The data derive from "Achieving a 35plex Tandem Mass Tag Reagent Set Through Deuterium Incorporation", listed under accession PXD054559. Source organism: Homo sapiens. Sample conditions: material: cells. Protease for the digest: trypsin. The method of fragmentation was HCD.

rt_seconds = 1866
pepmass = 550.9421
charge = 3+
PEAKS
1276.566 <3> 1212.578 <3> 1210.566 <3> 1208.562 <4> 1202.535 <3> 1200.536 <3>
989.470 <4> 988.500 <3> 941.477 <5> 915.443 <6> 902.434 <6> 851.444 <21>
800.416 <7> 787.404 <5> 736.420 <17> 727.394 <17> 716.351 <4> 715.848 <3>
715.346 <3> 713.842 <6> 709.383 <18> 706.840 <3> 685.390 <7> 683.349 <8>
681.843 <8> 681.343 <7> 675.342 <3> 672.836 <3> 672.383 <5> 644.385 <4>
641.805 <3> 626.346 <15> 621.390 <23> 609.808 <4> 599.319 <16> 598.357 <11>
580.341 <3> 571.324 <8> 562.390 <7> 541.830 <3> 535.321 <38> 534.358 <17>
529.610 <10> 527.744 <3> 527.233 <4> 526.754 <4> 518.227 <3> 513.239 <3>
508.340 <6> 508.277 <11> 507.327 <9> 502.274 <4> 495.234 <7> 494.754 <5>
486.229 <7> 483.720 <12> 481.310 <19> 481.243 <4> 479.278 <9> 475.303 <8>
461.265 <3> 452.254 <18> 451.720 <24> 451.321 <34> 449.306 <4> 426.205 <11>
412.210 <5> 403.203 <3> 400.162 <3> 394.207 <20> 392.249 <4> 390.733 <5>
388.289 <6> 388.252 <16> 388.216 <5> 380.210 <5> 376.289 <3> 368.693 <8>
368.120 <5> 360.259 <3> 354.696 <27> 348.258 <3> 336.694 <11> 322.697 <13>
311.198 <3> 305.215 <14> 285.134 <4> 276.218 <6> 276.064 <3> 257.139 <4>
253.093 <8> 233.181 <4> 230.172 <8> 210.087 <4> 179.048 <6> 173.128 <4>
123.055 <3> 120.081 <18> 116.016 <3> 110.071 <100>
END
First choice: [TMTpro]-M[Oxidation]FHDDSM[Oxidation]K[TMTpro]
Probability correct: 0.99
Mods: a TMTpro tag on the N-terminus, oxidation on M1, oxidation on M7 and a TMTpro tag on K8
Molecular formula: C58[13C]14H113N13[15N]4O22S2
Calculated mass: 1649.8039 Da
Mass error: +0.4 ppm
Matched intensity: 50%
Backbone bonds with an ion: 7 of 7
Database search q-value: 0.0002
Residues whose order the peaks leave open: none
Fragment ions:
| m/z | ion |
|---|---|
| 451.32 | y1 +K[TMTpro] |
| 598.36 | y2 +M[Oxidation] |
| 685.39 | y3 +S |
| 800.42 | y4 +D |
| 915.44 | y5 +D |
| 526.75 | y6++ +H |
| 452.25 | b1 +[TMTpro]-M[Oxidation] |
| 599.32 | b2 +F |
| 368.69 | b3++ +H |
| 426.21 | b4++ +D |
| 483.72 | b5++ +D |
| 527.23 | b6++ +S |
| 534.36 | y2-CH4SO |
| 580.34 | y2-H2O |
| 621.39 | y3-CH4SO |
| 736.42 | y4-CH4SO |
| 851.44 | y5-CH4SO |
| 988.50 | y6-CH4SO |
| 494.75 | y6-CH4SO++ |
| 535.32 | b2-CH4SO |
| 672.38 | b3-CH4SO |
| 787.40 | b4-CH4SO |
| 902.43 | b5-CH4SO |
| 989.47 | b6-CH4SO |
| 518.23 | b6-H2O++ |
| 571.32 | a2 |
| 529.61 | p-CH4SO+++ |
| 368.12 | internal HDD |
| 400.16 | internal FHD |
| 110.07 | Imm-H |
| 120.08 | Imm-F |
| 305.22 | tag ion |